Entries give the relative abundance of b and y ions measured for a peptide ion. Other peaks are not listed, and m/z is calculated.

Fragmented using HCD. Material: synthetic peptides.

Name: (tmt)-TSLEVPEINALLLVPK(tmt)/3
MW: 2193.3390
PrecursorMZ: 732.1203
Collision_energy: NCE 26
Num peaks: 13
376.276 3 y1
473.328 100 y2
572.397 25 y3
660.377 3 b4
685.481 21 y4
759.445 25 b5
798.565 10 y5
911.649 2 y6
985.540 4 b7
1098.624 4 b8
1212.667 1 b9
1283.704 4 b10
1396.788 2 b11

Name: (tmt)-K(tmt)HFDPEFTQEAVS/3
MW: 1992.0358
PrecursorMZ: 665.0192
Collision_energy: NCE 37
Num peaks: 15
205.118 5 y2
362.747 4 b2^2+
436.281 6 b3^2+
493.795 100 b4^2+
542.321 4 b5^2+
587.428 4 b1
606.843 52 b6^2+
680.377 27 b7^2+
724.487 2 b2
730.901 10 b8^2+
794.930 10 b9^2+
859.451 6 b10^2+
871.555 1 b3
894.970 1 b11^2+
986.582 11 b4

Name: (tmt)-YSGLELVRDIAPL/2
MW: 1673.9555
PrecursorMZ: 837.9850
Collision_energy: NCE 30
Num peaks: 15
229.155 71 y2
300.192 10 y3
393.234 26 b1
480.266 9 b2
574.337 14 b8^2+
631.851 53 b9^2+
688.393 19 b10^2+
723.911 100 b11^2+
772.438 14 b12^2+
779.414 21 b5
892.498 17 b6
896.556 12 y8
1025.599 7 y9
1282.737 19 y12
1446.815 19 b11

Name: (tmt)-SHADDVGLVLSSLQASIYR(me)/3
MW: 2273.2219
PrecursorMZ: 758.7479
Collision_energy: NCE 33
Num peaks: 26
189.135 4 y1
320.666 2 b4^2+
352.198 4 y2
378.180 16 b5^2+
427.714 10 b6^2+
454.261 2 b2
456.225 100 b7^2+
465.282 3 y3
512.767 53 b8^2+
552.314 10 y4
562.301 25 b9^2+
618.843 4 b10^2+
623.351 14 y5
640.325 2 b4
662.359 2 b11^2+
751.410 17 y6
755.352 5 b5
854.421 3 b6
864.494 8 y7
911.442 12 b7
951.526 11 y8
1024.526 9 b8
1038.558 22 y9
1123.594 6 b9
1151.642 13 y10
1250.710 4 y11

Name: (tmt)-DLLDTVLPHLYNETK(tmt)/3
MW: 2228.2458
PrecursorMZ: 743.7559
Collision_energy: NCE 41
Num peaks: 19
345.197 21 b1
376.276 30 y1
458.281 25 b2
477.323 37 y2
567.311 5 y7^2+
571.365 25 b3
606.366 17 y3
615.838 4 y8^2+
617.356 7 b9^2+
673.898 1 b10^2+
686.392 85 b4
720.409 36 y4
787.440 100 b5
883.472 61 y5
886.508 75 b6
996.556 30 y6
999.592 51 b7
1133.615 7 y7
1230.668 9 y8

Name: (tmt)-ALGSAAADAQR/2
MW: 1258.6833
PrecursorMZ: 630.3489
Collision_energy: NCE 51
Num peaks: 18
175.119 100 y1
301.207 70 b1
303.178 9 y2
374.215 77 y3
414.291 23 b2
471.313 26 b3
489.242 4 y4
558.345 53 b4
560.279 2 y5
629.382 53 b5
631.316 2 y6
700.419 22 b6
702.353 2 y7
771.456 4 b7
789.385 1 y8
846.406 3 y9
886.483 9 b8
959.490 1 y10

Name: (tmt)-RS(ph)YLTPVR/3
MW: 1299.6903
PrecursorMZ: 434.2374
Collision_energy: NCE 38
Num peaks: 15
175.119 100 y1
186.124 17 y3^2+
193.639 71 b1^2+
236.648 4 y4^2+
274.187 8 y2
277.138 49 b2^2+
358.670 7 b3^2+
371.240 85 y3
386.271 6 b1
415.212 10 b4^2+
465.736 2 b5^2+
472.288 44 y4
563.797 1 b7^2+
585.372 14 y5
748.435 16 y6

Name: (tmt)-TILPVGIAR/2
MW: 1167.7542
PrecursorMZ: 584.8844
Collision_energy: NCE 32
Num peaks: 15
175.119 78 y1
246.156 6 y2
306.695 3 y6^2+
331.218 47 b1
416.262 5 y4
444.302 46 b2
515.330 3 y5
557.386 100 b3
612.383 72 y6
725.467 39 y7
753.507 22 b5
810.529 65 b6
838.551 47 y8
923.613 30 b7
994.650 33 b8

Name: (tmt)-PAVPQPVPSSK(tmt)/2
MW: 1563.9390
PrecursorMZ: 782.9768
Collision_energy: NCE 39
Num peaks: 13
327.223 2 b1
376.276 11 y1
398.260 100 b2
463.308 9 y2
497.328 69 b3
550.340 3 y3
594.381 1 b4
647.393 85 y4
722.440 10 b5
746.461 3 y5
843.514 26 y6
918.561 3 b7
1068.625 15 y8

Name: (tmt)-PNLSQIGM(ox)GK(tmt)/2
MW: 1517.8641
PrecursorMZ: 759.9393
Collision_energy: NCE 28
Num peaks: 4
554.350 100 b3
637.354 100 y4
769.441 100 b5
882.525 100 b6

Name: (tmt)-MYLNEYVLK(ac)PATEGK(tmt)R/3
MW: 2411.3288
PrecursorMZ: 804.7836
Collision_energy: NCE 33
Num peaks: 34
175.119 11 y1
295.203 31 y3^2+
359.724 1 y4^2+
361.211 29 b1
410.248 4 y5^2+
445.766 2 y6^2+
494.293 64 y7^2+
524.274 22 b2
579.346 25 y8^2+
589.398 9 y3
635.888 22 y9^2+
637.358 18 b3
685.422 12 y10^2+
713.386 1 b9^2+
718.441 3 y4
751.401 15 b4
766.954 16 y11^2+
819.489 5 y5
831.475 12 y12^2+
880.444 42 b5
888.496 14 y13^2+
890.526 5 y6
945.038 10 y14^2+
987.578 100 y7
1026.570 16 y15^2+
1043.507 29 b6
1119.616 7 b15^2+
1142.575 26 b7
1157.684 14 y8
1255.659 18 b8
1270.768 12 y9
1369.836 3 y10
1425.765 7 b9
1532.900 1 y11